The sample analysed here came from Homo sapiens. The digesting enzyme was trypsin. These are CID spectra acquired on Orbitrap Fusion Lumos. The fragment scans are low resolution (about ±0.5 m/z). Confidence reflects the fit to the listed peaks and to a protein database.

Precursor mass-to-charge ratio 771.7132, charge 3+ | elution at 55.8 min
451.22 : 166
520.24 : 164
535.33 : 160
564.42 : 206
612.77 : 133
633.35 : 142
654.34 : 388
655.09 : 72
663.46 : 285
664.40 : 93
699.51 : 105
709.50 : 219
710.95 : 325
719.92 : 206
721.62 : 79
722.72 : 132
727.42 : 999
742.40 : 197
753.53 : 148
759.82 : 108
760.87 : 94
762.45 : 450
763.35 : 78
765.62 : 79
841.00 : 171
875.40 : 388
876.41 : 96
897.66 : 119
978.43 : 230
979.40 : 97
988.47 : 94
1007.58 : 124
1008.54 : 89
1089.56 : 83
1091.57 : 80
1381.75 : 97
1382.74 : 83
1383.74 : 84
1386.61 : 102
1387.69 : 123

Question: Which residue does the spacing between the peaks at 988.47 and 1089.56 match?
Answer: For a gap of 101.09, the match is threonine (T), with residue mass 101.05.

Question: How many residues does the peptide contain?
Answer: A total of 19 residues.

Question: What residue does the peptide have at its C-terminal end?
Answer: That is arginine (R).

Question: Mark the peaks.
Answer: 520.24 y4, 633.35 y5 +L, 762.45 y6 +E, 875.40 y7 +I, 988.47 y8 +I, 1089.56 y9 +T, 742.40 b6, 612.77 b10(2+), 663.46 b11(2+) +T, 719.92 b12(2+) +I, 841.00 b14(2+) +IE, 897.66 b15(2+) +L, 1091.57 y18-H2O(2+), 654.34 b11-H2O(2+), 655.09 b11-NH3(2+), 710.95 b12-H2O(2+), 765.62 parent-H2O(3+), 763.35 y6+i, 876.41 y7+i

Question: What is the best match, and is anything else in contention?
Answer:
  LIDERDEHSETIIELSEER, almost certain, 99%